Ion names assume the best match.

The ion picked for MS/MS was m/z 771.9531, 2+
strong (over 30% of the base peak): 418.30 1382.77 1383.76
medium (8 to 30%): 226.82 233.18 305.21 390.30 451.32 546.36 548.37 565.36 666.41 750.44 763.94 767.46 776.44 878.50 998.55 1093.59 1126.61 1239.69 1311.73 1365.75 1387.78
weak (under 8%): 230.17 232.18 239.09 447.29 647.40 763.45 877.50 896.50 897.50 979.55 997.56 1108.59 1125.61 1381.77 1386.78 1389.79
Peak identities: 451.32 (y1) | 565.36 (y2) | 666.41 (y3) | 767.46 (y4) | 896.50 (y5) | 997.56 (y6) | 1125.61 (y7) | 418.30 (b1) | 546.36 (b2) | 647.40 (b3) | 776.44 (b4) | 877.50 (b5) | 979.55 (y6-H2O) | 1108.59 (y7-NH3) | 390.30 (a1) | 305.21 (cleaved tag) | 897.50 (y5 13C)
Call: (tmtpro)-LQTETTNK(tmtpro), 0.99
Modifications: a TMTpro tag on the N-terminus and a TMTpro tag on K8
Chemical formula: C54[13C]14H117N13[15N]4O22
Calculated mass: 1541.8910 Da
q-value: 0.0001
Measured neutral mass: 1541.892 Da

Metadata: The enzyme used for digestion was trypsin. Measured on Orbitrap Fusion Lumos.